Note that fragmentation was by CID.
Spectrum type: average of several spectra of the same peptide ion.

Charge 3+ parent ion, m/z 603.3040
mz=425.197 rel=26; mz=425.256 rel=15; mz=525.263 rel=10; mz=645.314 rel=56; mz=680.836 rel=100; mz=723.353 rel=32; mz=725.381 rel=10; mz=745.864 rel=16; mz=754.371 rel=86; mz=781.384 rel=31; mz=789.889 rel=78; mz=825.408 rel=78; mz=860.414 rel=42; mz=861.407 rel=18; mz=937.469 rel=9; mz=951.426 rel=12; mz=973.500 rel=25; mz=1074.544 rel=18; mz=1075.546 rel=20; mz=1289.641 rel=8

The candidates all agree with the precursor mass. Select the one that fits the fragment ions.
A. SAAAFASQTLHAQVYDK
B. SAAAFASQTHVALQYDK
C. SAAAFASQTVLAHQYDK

Choice A, SAAAFASQTLHAQVYDK. b and y ions that find a matching peak: 11 for A, 9 for B and 9 for C.

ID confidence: confident
Peak labels: y12++ 680.836 | y13++ 754.371 | y14++ 789.889 | y15++ 825.408 | y11++ 645.314 | y7 860.414 | y6 723.353 | y3 425.197 | y8 973.500 | y9 isotope 1075.546 | y9 1074.544 | y7 isotope 861.407 | y13-NH3++ 745.864 | y11 1289.641